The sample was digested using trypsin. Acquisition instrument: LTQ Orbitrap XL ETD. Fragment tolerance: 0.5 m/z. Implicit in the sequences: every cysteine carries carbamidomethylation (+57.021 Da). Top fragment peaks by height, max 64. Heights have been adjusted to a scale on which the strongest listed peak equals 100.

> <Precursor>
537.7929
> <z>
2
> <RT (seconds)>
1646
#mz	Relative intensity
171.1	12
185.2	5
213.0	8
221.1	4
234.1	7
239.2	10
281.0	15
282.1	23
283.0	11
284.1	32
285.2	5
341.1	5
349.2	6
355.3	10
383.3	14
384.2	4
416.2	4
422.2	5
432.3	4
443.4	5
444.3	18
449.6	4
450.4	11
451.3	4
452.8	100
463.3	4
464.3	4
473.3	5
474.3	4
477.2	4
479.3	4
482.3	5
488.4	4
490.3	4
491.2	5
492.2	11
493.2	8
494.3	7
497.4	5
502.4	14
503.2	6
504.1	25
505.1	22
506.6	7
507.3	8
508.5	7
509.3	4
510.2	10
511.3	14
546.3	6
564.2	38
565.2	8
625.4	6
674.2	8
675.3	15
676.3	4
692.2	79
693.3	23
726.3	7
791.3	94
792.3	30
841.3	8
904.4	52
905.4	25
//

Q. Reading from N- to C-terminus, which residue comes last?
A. Lysine [K].

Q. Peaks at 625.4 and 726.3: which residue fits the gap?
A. Delta = 100.9; match: threonine (T) (residue mass 101.0).

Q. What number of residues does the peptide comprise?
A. Number of residues: 10.

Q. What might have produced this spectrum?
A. AVIVQNTDSK, 99%

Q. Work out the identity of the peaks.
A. 234.1 is y2; 349.2 is y3; 450.4 is y4; 564.2 is y5; 692.2 is y6; 791.3 is y7; 904.4 is y8; 452.8 is y8++; 502.4 is y9++; 171.1 is b2; 284.1 is b3; 383.3 is b4; 511.3 is b5; 625.4 is b6; 726.3 is b7; 546.3 is y5-H2O; 674.2 is y6-H2O; 675.3 is y6-NH3; 355.3 is a4; 384.2 is b4 13C; 451.3 is y4 13C; 565.2 is y5 13C; 676.3 is y6-NH3 13C; 693.3 is y6 13C; 792.3 is y7 13C; 905.4 is y8 13C